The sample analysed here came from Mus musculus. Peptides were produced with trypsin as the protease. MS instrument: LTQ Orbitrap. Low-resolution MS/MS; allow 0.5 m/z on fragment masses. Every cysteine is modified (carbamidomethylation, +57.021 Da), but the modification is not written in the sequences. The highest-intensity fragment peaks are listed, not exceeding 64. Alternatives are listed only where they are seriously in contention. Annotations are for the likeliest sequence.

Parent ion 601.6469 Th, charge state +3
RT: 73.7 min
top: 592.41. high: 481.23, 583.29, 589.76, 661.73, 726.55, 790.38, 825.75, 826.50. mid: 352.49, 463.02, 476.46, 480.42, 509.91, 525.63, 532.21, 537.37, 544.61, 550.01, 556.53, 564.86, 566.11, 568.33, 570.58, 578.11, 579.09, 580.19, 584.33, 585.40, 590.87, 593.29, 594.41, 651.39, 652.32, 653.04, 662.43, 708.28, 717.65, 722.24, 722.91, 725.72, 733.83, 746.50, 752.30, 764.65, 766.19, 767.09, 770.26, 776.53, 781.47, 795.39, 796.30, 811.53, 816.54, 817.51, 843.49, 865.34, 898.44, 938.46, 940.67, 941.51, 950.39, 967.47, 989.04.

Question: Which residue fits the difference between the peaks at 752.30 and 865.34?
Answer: The interval measures 113.04 and matches leucine or isoleucine (L/I), residue mass 113.08.

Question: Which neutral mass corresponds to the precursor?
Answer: Applying (m/z − 1.00728) × 3 yields 1801.919 Da.

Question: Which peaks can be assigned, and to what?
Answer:
y4	481.23
y6	722.24
y8	938.46
b7	752.30
b8	865.34
b12^2	661.73
b13^2	726.55
b14^2	790.38
b15^2	825.75

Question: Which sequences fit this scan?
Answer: HATALEELSEQLEQAK(+6.02) [0.99]

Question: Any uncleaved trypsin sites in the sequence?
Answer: None were missed.